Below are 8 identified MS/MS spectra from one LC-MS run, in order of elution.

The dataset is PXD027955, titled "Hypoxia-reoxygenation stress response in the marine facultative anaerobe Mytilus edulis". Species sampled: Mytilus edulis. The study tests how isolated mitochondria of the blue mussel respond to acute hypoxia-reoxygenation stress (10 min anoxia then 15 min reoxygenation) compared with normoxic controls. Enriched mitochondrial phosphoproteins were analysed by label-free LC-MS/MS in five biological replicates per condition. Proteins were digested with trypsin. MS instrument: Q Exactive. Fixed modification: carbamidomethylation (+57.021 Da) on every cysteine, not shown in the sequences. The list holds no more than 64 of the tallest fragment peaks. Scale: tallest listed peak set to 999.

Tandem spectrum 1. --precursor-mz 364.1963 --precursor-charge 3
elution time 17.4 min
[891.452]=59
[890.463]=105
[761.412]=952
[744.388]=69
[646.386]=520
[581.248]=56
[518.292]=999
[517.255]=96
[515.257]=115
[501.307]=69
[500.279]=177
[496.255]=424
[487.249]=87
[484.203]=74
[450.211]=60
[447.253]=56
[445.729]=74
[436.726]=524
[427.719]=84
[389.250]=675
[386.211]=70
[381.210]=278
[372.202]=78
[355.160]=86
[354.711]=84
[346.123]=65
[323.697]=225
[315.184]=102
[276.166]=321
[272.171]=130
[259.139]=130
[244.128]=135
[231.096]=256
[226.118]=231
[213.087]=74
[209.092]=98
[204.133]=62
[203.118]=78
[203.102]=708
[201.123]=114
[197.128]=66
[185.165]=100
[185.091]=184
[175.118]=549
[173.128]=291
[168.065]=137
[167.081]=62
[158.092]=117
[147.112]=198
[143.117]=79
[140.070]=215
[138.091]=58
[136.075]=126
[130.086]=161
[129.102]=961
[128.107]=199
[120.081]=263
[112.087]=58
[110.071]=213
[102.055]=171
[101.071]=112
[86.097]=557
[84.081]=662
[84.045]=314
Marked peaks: [(175.12, "y1"), (276.17, "y2"), (389.25, "y3"), (518.29, "y4"), (646.39, "y5"), (323.70, "y5 2+"), (761.41, "y6"), (381.21, "y6 2+"), (890.46, "y7"), (445.73, "y7 2+"), (496.26, "y8 2+"), (201.12, "b2"), (158.09, "y1-NH3"), (259.14, "y2-NH3"), (500.28, "y4-H2O"), (315.18, "y5-NH3 2+"), (744.39, "y6-NH3"), (372.20, "y6-H2O 2+"), (436.73, "y7-H2O 2+"), (487.25, "y8-H2O 2+"), (173.13, "a2"), (203.10, "internal TE-CO"), (213.09, "internal TE-H2O"), (231.10, "internal TE"), (244.13, "internal DK"), (346.12, "internal TED"), (84.05, "immonium E-H2O"), (84.08, "immonium K-NH3"), (86.10, "immonium L/I"), (102.06, "immonium E"), (112.09, "immonium R-NH3")]
Leading candidate: VTEDKELTR
Confidence: almost certain
Bonds covered: 8 of 8

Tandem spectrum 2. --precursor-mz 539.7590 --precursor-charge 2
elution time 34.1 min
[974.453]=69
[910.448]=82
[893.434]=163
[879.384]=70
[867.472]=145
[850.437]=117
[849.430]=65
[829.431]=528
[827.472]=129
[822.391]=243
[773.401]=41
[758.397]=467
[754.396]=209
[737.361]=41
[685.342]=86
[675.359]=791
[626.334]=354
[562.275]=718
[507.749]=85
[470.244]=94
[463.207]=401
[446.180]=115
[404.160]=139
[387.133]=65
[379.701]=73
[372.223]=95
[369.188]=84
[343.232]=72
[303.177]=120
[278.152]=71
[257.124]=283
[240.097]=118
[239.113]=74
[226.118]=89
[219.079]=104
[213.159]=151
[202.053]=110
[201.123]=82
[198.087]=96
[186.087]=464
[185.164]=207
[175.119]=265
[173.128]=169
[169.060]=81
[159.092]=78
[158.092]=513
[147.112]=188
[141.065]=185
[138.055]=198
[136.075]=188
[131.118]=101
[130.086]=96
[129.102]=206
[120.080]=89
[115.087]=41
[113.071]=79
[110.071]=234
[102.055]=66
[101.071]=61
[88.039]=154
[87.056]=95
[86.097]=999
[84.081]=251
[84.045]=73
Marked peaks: [(175.12, "y1"), (303.18, "y3"), (463.21, "y4"), (562.28, "y5"), (675.36, "y6"), (822.39, "y7"), (893.43, "y8"), (186.09, "b2"), (257.12, "b3"), (404.16, "b4"), (446.18, "y4-NH3"), (758.40, "y7-CH4SO"), (829.43, "y8-CH4SO"), (169.06, "b2-NH3"), (239.11, "b3-H2O"), (240.10, "b3-NH3"), (387.13, "b4-NH3"), (87.06, "a1"), (158.09, "a2"), (185.16, "internal IV-CO"), (213.16, "internal IV"), (219.08, "internal AM(ox)"), (86.10, "immonium L/I")]
Leading candidate: NAAM(ox)IVCGAR
Confidence: almost certain
Bonds covered: 7 of 9

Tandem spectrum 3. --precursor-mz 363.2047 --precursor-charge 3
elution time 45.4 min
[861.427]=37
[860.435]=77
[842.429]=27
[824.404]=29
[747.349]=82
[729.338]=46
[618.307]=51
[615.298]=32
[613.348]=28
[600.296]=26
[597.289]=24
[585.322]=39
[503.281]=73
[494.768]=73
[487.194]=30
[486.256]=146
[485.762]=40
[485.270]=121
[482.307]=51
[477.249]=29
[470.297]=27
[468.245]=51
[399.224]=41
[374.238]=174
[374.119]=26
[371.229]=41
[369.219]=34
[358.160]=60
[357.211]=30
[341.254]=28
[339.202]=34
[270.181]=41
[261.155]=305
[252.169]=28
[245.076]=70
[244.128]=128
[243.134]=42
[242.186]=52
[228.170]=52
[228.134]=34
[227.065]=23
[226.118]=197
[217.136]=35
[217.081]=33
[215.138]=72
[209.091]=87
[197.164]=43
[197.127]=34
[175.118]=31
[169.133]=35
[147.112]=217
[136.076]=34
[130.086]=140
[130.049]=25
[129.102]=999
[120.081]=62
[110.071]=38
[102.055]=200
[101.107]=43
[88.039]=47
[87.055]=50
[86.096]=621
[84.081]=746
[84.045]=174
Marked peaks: [(147.11, "y1"), (261.16, "y2"), (374.24, "y3"), (503.28, "y4"), (618.31, "y5"), (747.35, "y6"), (860.44, "y7"), (494.77, "y8 2+"), (228.17, "b2"), (341.25, "b3"), (470.30, "b4"), (585.32, "b5"), (129.10, "y1-H2O"), (130.09, "y1-NH3"), (244.13, "y2-NH3"), (357.21, "y3-NH3"), (485.27, "y4-H2O"), (486.26, "y4-NH3"), (600.30, "y5-H2O"), (729.34, "y6-H2O"), (842.43, "y7-H2O"), (485.76, "y8-H2O 2+"), (358.16, "internal LED"), (371.23, "internal KLE"), (374.12, "internal EDE"), (84.05, "immonium E-H2O"), (84.08, "immonium K-NH3"), (86.10, "immonium L/I"), (87.06, "immonium N"), (88.04, "immonium D"), (101.11, "immonium K"), (102.06, "immonium E")]
Leading candidate: VKLEDELNK
Confidence: almost certain
Bonds covered: 8 of 8

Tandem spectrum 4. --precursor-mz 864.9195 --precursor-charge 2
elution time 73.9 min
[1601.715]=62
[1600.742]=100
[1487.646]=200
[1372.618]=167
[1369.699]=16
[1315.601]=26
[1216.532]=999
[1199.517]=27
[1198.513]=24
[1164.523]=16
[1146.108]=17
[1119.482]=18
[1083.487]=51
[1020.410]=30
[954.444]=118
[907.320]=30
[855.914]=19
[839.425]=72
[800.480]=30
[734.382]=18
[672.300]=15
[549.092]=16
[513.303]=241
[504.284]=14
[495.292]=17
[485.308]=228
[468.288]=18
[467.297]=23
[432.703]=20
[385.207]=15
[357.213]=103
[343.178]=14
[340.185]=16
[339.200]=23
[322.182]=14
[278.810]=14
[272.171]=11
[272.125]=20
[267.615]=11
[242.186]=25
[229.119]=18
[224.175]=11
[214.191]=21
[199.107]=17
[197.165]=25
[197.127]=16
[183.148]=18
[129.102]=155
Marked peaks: [(907.32, "y7"), (1020.41, "y8"), (1119.48, "y9"), (1216.53, "y10"), (1315.60, "y11"), (1372.62, "y12"), (1487.65, "y13"), (1600.74, "y14"), (242.19, "b2"), (357.21, "b3"), (513.30, "b5"), (1198.51, "y10-H2O"), (1199.52, "y10-NH3"), (224.18, "b2-H2O"), (339.20, "b3-H2O"), (340.19, "b3-NH3"), (495.29, "b5-H2O"), (214.19, "a2"), (485.31, "a5"), (855.91, "prec-H2O 2+"), (197.13, "internal VP"), (229.12, "internal LD"), (272.13, "internal DGV"), (385.21, "internal LDGV")]
Leading candidate: KLDGVPVIREEDDED
Confidence: almost certain
Bonds covered: 8 of 14

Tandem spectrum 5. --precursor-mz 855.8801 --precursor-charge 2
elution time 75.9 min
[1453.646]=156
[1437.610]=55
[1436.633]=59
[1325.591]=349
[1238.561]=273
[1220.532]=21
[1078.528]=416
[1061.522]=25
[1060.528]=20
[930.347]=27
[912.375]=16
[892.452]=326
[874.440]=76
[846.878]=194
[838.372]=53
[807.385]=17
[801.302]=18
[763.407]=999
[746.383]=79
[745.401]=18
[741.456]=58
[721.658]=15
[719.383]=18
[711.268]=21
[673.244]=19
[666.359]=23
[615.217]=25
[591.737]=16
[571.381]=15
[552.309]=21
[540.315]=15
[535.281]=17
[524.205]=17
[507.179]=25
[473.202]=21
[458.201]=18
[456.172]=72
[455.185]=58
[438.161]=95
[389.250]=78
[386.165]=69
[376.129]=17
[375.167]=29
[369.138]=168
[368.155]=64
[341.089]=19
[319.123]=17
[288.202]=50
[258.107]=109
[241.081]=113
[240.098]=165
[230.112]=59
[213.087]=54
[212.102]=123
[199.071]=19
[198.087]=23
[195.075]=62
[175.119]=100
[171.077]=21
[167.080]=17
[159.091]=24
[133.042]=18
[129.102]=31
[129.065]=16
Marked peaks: [(175.12, "y1"), (288.20, "y2"), (389.25, "y3"), (552.31, "y4"), (666.36, "y5"), (763.41, "y6"), (892.45, "y7"), (1078.53, "y8"), (1238.56, "y9"), (1325.59, "y10"), (1453.65, "y11"), (258.11, "b2"), (386.17, "b3"), (473.20, "b4"), (535.28, "y4-NH3"), (745.40, "y6-H2O"), (746.38, "y6-NH3"), (874.44, "y7-H2O"), (1060.53, "y8-H2O"), (1436.63, "y11-NH3"), (240.10, "b2-H2O"), (241.08, "b2-NH3"), (368.16, "b3-H2O"), (369.14, "b3-NH3"), (455.19, "b4-H2O"), (456.17, "b4-NH3"), (615.22, "b5-H2O"), (801.30, "b6-H2O"), (930.35, "b7-H2O"), (230.11, "a2"), (846.88, "prec-H2O 2+"), (212.10, "internal PN"), (375.17, "internal PNY"), (376.13, "internal QSC"), (133.04, "immonium C(cam)"), (159.09, "immonium W"), (1061.52, "y8-H2O 13C")]
Leading candidate: QEQSCWEPNYTIR
Confidence: almost certain
Bonds covered: 11 of 12

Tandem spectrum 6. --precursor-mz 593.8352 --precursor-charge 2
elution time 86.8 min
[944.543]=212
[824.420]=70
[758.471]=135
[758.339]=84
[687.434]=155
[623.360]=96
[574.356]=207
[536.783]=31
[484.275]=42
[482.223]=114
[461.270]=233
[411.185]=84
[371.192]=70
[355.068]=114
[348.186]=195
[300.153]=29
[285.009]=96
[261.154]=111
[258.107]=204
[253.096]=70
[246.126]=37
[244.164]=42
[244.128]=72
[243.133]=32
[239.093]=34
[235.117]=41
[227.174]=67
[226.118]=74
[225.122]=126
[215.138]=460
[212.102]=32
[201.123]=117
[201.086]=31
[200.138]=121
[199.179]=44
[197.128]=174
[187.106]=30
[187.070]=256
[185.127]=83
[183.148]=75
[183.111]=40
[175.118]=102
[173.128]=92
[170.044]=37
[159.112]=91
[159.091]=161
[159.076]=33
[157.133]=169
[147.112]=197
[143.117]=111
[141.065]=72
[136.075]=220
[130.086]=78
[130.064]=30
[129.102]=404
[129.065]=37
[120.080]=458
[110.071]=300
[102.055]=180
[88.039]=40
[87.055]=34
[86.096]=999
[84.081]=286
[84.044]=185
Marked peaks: [(147.11, "y1"), (261.15, "y2"), (348.19, "y3"), (461.27, "y4"), (574.36, "y5"), (687.43, "y6"), (758.47, "y7"), (944.54, "y9"), (243.13, "b2"), (300.15, "b3"), (129.10, "y1-H2O"), (130.09, "y1-NH3"), (244.13, "y2-NH3"), (225.12, "b2-H2O"), (411.19, "b4-H2O"), (482.22, "b5-H2O"), (102.06, "a1"), (215.14, "a2"), (157.13, "internal AL-CO"), (159.08, "internal GE-CO"), (173.13, "internal LS-CO"), (183.11, "internal LS-H2O"), (185.13, "internal AL"), (187.07, "internal GE"), (199.18, "internal LI-CO"), (201.09, "internal EA"), (201.12, "internal LS"), (227.17, "internal LI"), (258.11, "internal GEA"), (371.19, "internal LGEA"), (84.04, "immonium E-H2O"), (84.08, "immonium K-NH3"), (86.10, "immonium L/I"), (87.06, "immonium N")]
Leading candidate: ELGEALILSNK
Confidence: almost certain
Bonds covered: 9 of 10

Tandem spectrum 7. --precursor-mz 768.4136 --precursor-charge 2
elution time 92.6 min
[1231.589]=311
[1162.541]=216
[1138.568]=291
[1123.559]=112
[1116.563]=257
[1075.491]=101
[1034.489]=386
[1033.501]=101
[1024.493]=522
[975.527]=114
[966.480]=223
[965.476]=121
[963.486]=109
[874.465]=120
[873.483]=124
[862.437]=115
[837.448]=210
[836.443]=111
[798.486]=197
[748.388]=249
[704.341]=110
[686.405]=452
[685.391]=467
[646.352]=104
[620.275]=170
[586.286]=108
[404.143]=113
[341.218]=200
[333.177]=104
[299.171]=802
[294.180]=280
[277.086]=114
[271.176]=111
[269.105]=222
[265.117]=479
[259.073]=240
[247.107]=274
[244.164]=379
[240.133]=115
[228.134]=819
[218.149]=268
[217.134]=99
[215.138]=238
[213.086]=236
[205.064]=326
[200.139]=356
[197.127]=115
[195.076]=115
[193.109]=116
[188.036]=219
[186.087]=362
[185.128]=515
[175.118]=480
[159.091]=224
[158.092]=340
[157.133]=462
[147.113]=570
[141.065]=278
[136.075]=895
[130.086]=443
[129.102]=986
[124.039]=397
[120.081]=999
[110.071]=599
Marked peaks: [(147.11, "y1"), (244.16, "y2"), (748.39, "y6"), (862.44, "y7"), (975.53, "y8"), (1138.57, "y9"), (186.09, "b2"), (299.17, "b3"), (129.10, "y1-H2O"), (130.09, "y1-NH3"), (1162.54, "b10-NH3"), (158.09, "a2"), (271.18, "a3"), (136.08, "immonium Y")]
Leading candidate: NALVYLNNYNLPK
Confidence: almost certain
Bonds covered: 8 of 12

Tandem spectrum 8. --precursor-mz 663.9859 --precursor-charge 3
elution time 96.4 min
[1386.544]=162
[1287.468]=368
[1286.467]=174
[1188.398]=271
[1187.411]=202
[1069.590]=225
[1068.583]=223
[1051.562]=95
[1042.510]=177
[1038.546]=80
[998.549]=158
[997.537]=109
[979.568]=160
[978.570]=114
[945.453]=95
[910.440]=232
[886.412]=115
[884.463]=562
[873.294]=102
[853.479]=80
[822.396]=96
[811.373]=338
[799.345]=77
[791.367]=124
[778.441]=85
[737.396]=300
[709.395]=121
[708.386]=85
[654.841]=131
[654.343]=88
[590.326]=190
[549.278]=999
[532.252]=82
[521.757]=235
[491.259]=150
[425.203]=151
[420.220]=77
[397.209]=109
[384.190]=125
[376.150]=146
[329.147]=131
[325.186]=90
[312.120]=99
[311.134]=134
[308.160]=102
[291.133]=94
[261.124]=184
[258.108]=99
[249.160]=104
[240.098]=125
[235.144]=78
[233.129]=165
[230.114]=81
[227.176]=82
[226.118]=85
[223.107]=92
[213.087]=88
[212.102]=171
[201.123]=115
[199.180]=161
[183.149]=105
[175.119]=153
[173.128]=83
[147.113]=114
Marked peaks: [(175.12, "y1"), (549.28, "y4"), (811.37, "y6"), (910.44, "y7"), (212.10, "b2"), (325.19, "b3"), (532.25, "y4-NH3"), (308.16, "b3-NH3")]
Leading candidate: NPIYYDADKVFDPNYR
Confidence: highly likely
Bonds covered: 6 of 15
Probable second peptide in the scan: QEAIFFVAGTSR (2+, m/z 663.35): b2 258.11, b3 329.15, y4 420.22, y5 491.26, y6 590.33, y7 737.40, y8 884.46, y10 1068.58